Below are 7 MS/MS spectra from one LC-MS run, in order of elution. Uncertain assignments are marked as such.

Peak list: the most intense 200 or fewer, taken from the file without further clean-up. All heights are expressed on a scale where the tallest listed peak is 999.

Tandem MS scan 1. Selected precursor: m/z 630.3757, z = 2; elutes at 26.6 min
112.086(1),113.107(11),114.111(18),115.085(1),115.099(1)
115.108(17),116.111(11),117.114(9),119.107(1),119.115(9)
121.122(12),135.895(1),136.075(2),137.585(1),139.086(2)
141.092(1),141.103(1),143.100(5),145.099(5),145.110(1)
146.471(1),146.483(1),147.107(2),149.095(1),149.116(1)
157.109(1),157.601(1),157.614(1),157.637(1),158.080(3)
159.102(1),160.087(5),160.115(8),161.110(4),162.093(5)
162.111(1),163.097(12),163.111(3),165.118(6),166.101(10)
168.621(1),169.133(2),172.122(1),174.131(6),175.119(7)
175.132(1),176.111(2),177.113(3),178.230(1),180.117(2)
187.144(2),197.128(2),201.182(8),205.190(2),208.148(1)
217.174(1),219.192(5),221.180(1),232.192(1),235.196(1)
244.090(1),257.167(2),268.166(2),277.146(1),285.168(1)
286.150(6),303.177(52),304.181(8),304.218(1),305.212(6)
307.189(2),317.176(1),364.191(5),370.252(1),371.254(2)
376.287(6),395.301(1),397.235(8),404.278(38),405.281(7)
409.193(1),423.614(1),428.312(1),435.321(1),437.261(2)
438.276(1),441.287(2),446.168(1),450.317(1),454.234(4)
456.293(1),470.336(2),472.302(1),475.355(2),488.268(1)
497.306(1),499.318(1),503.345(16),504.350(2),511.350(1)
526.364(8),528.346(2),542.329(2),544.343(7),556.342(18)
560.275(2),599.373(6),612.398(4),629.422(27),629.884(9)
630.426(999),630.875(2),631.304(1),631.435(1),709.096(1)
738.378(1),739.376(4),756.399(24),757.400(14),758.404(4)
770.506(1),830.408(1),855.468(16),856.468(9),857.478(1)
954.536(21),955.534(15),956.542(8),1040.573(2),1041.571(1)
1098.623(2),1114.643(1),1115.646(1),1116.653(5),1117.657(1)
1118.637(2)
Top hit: [+304.2054]-VVPVAADQR isolated at M+1
Posterior probability: 0.99
Matched intensity: 19% | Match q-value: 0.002 | Precursor neutral mass: 1258.737 Da (M+1 peak) | Order not fixed by the main ion series: P3-V4, A6-D7
Ion assignments:
R-NH3 immonium 112.086
tag reporter 113.107
tag reporter 114.111
tag reporter 115.108
tag reporter 116.111
tag reporter 117.114
tag reporter 119.107
tag reporter 119.115
tag reporter 121.122
y1-H2O 157.109
y1 175.119
PVA internal 268.166
y2-H2O 285.168
y2-NH3 286.150
y2 303.177
y2 iso1 304.181
cleaved tag 305.212
a1 376.287
b1 404.278
b1 iso1 405.281
a2 475.355
b2 503.345
b2 iso1 504.350
y5 560.275
y7-H2O 738.378
y7-NH3 739.376
y7 756.399
y7 iso1 757.400
y7 iso2 758.404
b5 770.506
y8 855.468
y8 iso1 856.468
y8 iso2 857.478

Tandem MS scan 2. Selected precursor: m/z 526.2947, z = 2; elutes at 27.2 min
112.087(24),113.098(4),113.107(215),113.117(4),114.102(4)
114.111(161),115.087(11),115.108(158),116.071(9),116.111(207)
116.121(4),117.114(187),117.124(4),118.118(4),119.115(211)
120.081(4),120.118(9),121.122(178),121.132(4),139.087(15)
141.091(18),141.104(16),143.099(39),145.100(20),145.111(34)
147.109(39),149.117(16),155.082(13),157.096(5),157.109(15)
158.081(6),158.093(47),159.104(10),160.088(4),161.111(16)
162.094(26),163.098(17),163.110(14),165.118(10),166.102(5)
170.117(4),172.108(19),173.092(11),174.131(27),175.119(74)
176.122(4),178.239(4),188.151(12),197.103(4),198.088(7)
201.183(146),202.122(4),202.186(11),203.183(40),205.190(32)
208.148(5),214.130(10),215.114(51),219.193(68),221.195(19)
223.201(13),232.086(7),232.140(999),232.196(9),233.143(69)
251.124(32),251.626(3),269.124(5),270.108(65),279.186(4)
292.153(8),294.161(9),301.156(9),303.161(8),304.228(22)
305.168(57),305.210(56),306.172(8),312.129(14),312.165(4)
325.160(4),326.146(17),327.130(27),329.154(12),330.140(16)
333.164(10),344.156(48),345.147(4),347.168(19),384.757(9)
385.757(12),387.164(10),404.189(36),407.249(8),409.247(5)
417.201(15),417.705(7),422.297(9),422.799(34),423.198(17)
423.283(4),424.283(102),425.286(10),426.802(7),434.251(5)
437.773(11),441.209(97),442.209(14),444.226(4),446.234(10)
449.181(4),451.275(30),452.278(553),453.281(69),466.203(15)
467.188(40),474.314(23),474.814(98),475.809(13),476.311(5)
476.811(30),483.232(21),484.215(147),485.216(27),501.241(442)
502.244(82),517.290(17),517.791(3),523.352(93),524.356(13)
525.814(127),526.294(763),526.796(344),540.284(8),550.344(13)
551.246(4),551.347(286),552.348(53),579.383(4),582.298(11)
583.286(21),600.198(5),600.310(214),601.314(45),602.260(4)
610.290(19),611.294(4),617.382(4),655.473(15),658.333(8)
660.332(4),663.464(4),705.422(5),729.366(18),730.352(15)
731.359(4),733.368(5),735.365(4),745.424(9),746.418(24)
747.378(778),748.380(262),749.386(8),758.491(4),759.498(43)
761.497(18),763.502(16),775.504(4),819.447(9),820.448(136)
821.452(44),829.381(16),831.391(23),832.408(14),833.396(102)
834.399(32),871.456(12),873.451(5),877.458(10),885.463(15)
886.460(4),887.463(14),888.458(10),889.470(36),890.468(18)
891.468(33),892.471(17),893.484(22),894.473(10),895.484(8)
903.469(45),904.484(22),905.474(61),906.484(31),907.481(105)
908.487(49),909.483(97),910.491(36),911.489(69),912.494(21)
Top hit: [+304.2054]-FVPGN[+0.9840]GR
Posterior probability: 0.99
Matched intensity: 62% | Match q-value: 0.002 | Protein: CD5 molecule like (CD5L, A6QNW7) | Precursor neutral mass: 1050.575 Da | Order not fixed by the main ion series: none
Ion assignments:
R-NH3 immonium 112.087
tag reporter 113.107
tag reporter 113.117
tag reporter 114.102
tag reporter 114.111
tag reporter 115.108
tag reporter 116.111
tag reporter 116.121
tag reporter 117.114
tag reporter 118.118
tag reporter 119.115
tag reporter 120.118
tag reporter 121.122
PG internal 155.082
y1-H2O 157.109
y1-NH3 158.093
y1 175.119
y1 iso1 176.122
y2-H2O 214.130
y2-NH3 215.114
y2 232.140
y2 iso1 233.143
y5++ 251.124
y5++ iso1 251.626
PGN[+0.9840] internal 270.108
cleaved tag 305.210
PGN[+0.9840]G internal 327.130
y3-H2O 329.154
y3-NH3 330.140
y3 347.168
y4-NH3 387.164
y4 404.189
a1 424.283
a1 iso1 425.286
b1 452.278
b1 iso1 453.281
y5-NH3 484.215
y5-NH3 iso1 485.216
y5 501.241
y5 iso1 502.244
precursor-H2O++ 517.290
precursor-H2O++ iso1 517.791
a2 523.352
a2 iso1 524.356
precursor++ 526.294
precursor++ iso1 526.796
b2 551.347
b2 iso1 552.348
y6-NH3 583.286
y6 600.310
y6 iso1 601.314
b4 705.422
b5 820.448
b5 iso1 821.452

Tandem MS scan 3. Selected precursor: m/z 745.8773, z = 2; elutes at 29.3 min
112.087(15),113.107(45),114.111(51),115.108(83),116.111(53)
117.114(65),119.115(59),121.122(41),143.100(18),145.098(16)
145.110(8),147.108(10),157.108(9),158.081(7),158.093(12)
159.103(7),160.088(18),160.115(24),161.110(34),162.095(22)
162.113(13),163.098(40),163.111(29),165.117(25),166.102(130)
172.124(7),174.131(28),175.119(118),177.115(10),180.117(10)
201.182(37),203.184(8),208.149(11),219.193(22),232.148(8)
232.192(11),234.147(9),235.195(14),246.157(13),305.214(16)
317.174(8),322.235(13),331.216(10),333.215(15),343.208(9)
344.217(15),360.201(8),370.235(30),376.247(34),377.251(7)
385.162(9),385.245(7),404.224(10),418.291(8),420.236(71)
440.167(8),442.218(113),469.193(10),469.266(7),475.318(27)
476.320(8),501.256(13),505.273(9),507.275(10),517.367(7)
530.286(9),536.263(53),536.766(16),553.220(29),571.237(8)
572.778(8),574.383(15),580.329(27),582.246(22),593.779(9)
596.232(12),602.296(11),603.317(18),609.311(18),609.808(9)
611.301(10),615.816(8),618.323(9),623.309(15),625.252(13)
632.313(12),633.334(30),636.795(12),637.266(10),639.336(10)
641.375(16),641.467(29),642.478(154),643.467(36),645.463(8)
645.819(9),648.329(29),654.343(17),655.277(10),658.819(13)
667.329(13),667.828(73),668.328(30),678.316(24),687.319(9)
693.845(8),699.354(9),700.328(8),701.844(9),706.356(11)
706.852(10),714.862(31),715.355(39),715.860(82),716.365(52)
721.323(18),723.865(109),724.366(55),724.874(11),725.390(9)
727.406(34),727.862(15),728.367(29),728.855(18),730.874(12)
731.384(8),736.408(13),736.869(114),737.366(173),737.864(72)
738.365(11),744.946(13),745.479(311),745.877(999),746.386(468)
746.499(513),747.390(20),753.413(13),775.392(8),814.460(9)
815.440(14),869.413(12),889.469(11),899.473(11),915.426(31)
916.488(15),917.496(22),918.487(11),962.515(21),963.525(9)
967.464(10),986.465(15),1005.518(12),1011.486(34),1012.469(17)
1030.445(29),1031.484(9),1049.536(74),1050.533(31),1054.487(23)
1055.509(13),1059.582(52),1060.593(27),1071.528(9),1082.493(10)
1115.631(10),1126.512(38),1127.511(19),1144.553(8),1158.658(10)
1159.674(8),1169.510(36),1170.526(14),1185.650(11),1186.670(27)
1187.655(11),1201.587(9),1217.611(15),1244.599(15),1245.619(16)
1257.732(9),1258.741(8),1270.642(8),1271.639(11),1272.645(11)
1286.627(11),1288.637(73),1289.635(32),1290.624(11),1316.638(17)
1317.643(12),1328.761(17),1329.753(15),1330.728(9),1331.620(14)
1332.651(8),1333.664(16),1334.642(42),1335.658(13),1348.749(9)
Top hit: [+304.2054]-DSFVPNTGTAR with a sodium ion in place of a proton (+21.982 Da) (unlocalised)
Posterior probability: 0.90
Protein: Complement component 5 (C5, A0A0F6QMJ3) | Precursor neutral mass: 1489.740 Da
Ion assignments:
R-NH3 immonium 112.087
tag reporter 113.107
tag reporter 114.111
tag reporter 115.108
tag reporter 116.111
tag reporter 117.114
tag reporter 119.115
tag reporter 121.122
y1-H2O 157.108
y1-NH3 158.093
y1 175.119
y2 246.157
cleaved tag 305.214
y4 404.224
b1 442.218
a2 501.256
y5 505.273
y6-NH3 602.296
a3 648.329
y7-NH3 699.354
precursor-H2O++ 736.869
precursor-NH3++ 737.366
precursor-NH3++ iso1 737.864
precursor-NH3++ iso2 738.365
precursor++ 745.877
b4 775.392
y8 815.440
y9 962.515
y9 iso1 963.525
y10 1049.536
y10 iso1 1050.533
b8 1144.553
a9 1217.611
b9 1245.619
b10 1316.638
b10 iso1 1317.643

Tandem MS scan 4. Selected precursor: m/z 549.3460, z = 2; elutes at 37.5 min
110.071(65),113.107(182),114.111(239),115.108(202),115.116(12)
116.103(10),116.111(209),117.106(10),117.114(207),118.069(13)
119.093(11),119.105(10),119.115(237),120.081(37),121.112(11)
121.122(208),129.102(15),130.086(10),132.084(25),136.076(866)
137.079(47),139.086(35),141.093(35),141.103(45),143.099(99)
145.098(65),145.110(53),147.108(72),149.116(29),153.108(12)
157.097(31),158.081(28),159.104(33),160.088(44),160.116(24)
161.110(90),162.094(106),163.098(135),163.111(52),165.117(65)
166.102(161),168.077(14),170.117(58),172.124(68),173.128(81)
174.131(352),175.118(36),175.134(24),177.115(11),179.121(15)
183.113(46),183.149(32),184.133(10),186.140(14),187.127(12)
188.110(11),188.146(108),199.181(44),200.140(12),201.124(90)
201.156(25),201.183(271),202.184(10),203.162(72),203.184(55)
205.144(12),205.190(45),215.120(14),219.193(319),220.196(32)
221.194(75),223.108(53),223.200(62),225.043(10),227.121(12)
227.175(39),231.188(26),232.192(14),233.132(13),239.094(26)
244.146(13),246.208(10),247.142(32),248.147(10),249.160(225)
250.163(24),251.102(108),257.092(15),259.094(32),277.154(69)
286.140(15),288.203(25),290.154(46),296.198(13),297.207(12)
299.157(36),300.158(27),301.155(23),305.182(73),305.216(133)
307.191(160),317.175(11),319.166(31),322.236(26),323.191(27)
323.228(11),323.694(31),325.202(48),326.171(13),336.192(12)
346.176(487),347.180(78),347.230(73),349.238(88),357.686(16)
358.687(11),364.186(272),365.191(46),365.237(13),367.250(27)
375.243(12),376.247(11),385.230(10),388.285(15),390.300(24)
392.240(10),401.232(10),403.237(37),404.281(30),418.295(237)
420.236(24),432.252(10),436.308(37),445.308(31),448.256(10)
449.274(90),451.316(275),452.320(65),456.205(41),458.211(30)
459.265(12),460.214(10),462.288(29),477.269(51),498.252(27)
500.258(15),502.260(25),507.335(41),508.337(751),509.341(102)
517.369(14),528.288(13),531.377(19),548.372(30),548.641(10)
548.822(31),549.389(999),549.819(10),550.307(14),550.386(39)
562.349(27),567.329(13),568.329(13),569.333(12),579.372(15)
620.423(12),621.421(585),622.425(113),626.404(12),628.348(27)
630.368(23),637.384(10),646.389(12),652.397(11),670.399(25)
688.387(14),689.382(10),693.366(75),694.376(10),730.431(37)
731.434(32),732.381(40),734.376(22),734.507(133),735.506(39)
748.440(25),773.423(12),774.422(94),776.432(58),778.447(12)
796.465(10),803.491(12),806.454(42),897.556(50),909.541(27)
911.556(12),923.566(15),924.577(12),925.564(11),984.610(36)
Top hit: ISYIIGK[+304.2054]
Posterior probability: 0.99
Matched intensity: 43% | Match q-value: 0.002 | Protein: Complement C3 (C3, Q2UVX4) | Precursor neutral mass: 1096.677 Da | Order not fixed by the main ion series: none
Ion assignments:
tag reporter 113.107
tag reporter 114.111
tag reporter 115.108
tag reporter 115.116
tag reporter 116.103
tag reporter 116.111
tag reporter 117.106
tag reporter 117.114
tag reporter 119.105
tag reporter 119.115
tag reporter 121.112
tag reporter 121.122
Y immonium 136.076
Y immonium iso1 137.079
a2 173.128
b2-H2O 183.113
b2 201.124
a3 336.192
b3-H2O 346.176
b3-H2O iso1 347.180
b3 364.186
b3 iso1 365.191
a4 449.274
y1 451.316
y1 iso1 452.320
b4-H2O 459.265
b4 477.269
y2 508.337
y2 iso1 509.341
y3 621.421
y3 iso1 622.425
y4 734.507
y4 iso1 735.506
y5 897.556
y6 984.610

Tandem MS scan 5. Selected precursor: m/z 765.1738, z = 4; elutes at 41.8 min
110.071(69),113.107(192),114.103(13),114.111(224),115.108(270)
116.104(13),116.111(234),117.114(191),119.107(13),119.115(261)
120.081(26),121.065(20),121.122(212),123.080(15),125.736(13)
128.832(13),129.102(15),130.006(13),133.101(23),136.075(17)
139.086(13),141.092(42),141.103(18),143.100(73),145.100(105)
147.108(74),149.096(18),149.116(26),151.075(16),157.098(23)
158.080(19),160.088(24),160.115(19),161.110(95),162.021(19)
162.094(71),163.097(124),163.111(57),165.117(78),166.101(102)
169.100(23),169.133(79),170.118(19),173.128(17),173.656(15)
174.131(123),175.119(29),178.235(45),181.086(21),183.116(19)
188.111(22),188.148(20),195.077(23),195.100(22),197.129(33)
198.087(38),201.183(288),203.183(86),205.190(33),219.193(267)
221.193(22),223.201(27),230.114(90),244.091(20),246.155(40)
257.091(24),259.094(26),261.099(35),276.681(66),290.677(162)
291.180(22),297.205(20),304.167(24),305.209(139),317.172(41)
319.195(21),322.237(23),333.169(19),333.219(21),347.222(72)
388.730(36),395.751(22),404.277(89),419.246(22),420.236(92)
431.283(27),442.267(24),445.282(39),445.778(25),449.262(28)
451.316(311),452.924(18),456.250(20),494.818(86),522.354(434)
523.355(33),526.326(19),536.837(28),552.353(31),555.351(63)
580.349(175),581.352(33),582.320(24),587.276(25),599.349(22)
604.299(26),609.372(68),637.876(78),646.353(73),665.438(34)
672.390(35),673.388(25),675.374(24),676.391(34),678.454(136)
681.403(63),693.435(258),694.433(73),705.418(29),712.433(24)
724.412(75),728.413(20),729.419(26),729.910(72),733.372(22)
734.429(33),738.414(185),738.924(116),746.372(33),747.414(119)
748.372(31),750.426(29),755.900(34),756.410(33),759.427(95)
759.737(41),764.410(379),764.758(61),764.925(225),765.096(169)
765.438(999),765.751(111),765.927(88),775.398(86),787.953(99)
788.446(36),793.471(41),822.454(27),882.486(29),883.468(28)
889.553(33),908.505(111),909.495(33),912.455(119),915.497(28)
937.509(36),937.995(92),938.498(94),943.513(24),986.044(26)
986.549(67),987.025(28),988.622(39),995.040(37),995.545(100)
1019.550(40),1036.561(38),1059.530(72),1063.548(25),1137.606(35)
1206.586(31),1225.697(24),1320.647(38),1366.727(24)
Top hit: [+304.2054]-QFVPLPVSVSVEFAVAATDC[+58.0055]IAK[+304.2054]
Posterior probability: 0.55
Close rivals: anything else [0.45]
Precursor neutral mass: 3056.666 Da
Ion assignments:
tag reporter 113.107
tag reporter 114.103
tag reporter 114.111
tag reporter 115.108
tag reporter 116.104
tag reporter 116.111
tag reporter 117.114
tag reporter 119.107
tag reporter 119.115
tag reporter 121.122
y1 451.316
y5++ 456.250
y2 522.354
y2 iso1 523.355
a2 552.353
b2 580.349
b2 iso1 581.352
b4-NH3 759.427
b5 889.553
y15++ 943.513
y16++ 987.025
y17++ 1036.561
y8-NH3 1137.606

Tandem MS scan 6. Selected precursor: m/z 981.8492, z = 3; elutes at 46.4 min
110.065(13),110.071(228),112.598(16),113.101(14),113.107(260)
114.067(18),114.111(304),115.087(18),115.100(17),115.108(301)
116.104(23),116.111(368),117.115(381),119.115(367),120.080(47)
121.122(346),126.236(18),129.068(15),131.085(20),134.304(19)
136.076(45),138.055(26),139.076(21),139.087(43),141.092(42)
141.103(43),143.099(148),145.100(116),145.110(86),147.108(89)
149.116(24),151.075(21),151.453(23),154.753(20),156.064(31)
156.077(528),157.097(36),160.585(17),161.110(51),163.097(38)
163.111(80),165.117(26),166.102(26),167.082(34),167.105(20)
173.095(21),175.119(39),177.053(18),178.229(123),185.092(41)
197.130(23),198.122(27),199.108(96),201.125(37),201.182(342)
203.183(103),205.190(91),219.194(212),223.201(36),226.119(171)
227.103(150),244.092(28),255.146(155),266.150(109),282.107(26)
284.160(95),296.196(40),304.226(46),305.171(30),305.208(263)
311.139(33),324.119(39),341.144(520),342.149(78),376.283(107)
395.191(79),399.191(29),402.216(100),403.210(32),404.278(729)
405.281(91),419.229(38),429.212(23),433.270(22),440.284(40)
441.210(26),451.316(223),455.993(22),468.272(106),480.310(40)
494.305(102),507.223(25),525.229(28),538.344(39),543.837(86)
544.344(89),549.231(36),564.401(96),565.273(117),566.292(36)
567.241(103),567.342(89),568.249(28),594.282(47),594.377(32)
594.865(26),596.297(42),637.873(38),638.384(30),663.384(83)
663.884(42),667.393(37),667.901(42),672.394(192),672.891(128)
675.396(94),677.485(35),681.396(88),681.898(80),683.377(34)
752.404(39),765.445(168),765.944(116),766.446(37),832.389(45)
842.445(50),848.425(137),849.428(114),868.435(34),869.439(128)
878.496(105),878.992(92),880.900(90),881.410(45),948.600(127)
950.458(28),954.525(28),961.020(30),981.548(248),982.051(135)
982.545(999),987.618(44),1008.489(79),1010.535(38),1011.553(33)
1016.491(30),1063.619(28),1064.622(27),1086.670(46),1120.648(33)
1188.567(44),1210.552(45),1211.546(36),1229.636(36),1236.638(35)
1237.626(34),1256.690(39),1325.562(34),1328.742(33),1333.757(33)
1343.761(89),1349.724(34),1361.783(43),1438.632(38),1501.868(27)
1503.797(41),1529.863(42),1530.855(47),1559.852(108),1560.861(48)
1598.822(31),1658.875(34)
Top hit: [+304.2054]-SK[+304.2054]YVTSSPAPEPQDPSVYFVH
Posterior probability: 0.99
Matched intensity: 42% | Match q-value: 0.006 | Precursor neutral mass: 2942.526 Da | Order not fixed by the main ion series: S1-Y3, T5-S6, P8-A9, P10-E11, P12-D14, P15-V17
Ion assignments:
H immonium 110.071
tag reporter 113.107
tag reporter 114.111
tag reporter 115.108
tag reporter 116.104
tag reporter 116.111
tag reporter 117.115
tag reporter 119.115
tag reporter 121.122
Y immonium 136.076
y1 156.077
y2 255.146
PAP internal 266.150
PSV internal 284.160
PQD internal 341.144
PQD internal iso1 342.149
PAPE internal 395.191
y3 402.216
b3++ 494.305
PQDPS internal 525.229
b4++ 543.837
y4 565.273
PEPQD internal 567.241
PEPQD internal iso1 568.249
b6++ 637.873
b7-H2O++ 672.394
b7-H2O++ iso1 672.891
b7++ 681.396
b7++ iso1 681.898
b9++ 765.445
b9++ iso1 765.944
b9++ iso2 766.446
y7 848.425
y7 iso1 849.428
b11++ 878.496
b11++ iso1 878.992
b3 987.618
b4 1086.670
y10 1188.567
b7-H2O 1343.761
b7 1361.783
b9 1529.863
b9 iso1 1530.855

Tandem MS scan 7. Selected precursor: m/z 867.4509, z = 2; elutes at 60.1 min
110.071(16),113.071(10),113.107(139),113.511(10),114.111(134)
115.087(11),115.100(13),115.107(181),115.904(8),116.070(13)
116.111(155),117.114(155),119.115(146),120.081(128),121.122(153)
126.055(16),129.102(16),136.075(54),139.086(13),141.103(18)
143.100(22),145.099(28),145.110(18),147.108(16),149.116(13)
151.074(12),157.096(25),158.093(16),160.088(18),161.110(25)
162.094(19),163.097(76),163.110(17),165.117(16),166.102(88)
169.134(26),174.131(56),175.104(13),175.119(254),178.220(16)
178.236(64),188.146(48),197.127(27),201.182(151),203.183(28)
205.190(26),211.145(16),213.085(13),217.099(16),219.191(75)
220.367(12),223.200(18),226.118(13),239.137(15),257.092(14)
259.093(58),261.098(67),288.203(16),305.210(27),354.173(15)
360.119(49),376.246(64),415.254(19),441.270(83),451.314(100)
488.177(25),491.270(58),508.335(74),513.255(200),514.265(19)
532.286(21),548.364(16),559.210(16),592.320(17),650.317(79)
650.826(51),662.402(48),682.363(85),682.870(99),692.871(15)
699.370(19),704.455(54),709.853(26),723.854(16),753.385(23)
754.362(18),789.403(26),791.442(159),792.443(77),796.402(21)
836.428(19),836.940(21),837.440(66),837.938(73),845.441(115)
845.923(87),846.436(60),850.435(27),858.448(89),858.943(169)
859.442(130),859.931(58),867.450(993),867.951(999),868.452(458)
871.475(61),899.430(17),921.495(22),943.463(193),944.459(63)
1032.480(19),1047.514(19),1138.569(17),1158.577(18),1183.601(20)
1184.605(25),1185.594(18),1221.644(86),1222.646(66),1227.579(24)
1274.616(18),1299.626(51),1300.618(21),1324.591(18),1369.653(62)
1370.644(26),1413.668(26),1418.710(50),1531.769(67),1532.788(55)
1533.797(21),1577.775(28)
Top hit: [+304.2054]-ADTLTDEINFLR plus a sodium ion in place of a proton (+21.982 Da), site not determined
Posterior probability: 0.90
Precursor neutral mass: 1732.887 Da
Ion assignments:
tag reporter 113.107
tag reporter 114.111
tag reporter 115.107
tag reporter 116.111
tag reporter 117.114
tag reporter 119.115
tag reporter 121.122
y1-NH3 158.093
y1 175.119
y2 288.203
cleaved tag 305.210
b1 376.246
b2 513.255
y4-NH3 532.286
y5 662.402
y6 791.442
y6 iso1 792.443
precursor-H2O++ 858.448
precursor-NH3++ 858.943
precursor-NH3++ iso1 859.442
precursor++ 867.450
precursor++ iso1 867.951
precursor++ iso2 868.452
b6 943.463
b6 iso1 944.459
b8 1185.594
y10 1221.644
y10 iso1 1222.646
b9 1299.626

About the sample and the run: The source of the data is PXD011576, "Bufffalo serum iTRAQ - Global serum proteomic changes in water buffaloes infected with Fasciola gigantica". The specimen is from Bos taurus. The study examines how infection with the liver fluke Fasciola gigantica changes the serum proteome of water buffaloes, in search of diagnostic biomarkers. Infected and mock-infected buffaloes were sampled at 3, 42 and 70 days post-infection, and pooled serum samples were compared by iTRAQ 8-plex labelling. Selected proteins were then validated by PRM. Experimental condition: material: serum; extract: abundant protein depletion (ProteoMiner), tryptic peptides. The digesting enzyme was trypsin. MS2 spectra: HCD, acquired on LTQ Orbitrap.